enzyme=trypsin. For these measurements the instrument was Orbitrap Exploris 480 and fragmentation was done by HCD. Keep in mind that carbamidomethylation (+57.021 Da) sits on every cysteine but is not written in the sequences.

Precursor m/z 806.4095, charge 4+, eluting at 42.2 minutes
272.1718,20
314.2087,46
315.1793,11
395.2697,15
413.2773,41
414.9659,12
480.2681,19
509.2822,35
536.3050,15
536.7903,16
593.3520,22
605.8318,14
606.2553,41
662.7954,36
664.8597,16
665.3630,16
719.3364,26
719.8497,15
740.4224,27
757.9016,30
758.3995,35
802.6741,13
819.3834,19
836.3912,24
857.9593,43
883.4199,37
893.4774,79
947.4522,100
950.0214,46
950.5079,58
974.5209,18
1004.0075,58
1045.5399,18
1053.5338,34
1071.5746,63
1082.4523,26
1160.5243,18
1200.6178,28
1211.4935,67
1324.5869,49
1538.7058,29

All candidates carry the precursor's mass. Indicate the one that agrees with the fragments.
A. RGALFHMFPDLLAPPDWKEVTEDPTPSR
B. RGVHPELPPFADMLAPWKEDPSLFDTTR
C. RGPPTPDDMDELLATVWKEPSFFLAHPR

C

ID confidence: confident, 99%
Fragment annotation: 272.1718 (y2) | 315.1793 (WK internal) | 480.2681 (y4) | 509.2822 (b5) | 593.3520 (y5) | 606.2553 (b11++) | 662.7954 (b12++) | 664.8597 (y11++) | 665.3630 (y11++ iso1) | 719.3364 (b13++) | 740.4224 (y6) | 757.9016 (y12++) | 758.3995 (y12++ iso1) | 836.3912 (b8) | 857.9593 (y14++) | 893.4774 (y15++) | 950.0214 (y16++) | 974.5209 (y8) | 1071.5746 (y9) | 1082.4523 (b10) | 1200.6178 (y10) | 1211.4935 (b11) | 1324.5869 (b12)
Probable second peptide in the scan: SIIVLGAGAVGCEFASVFNHVGSK, 3+, precursor 807.08. Ions: 314.2087 (b3) | 413.2773 (b4) | 1045.5399 (y10) | 1538.7058 (y14)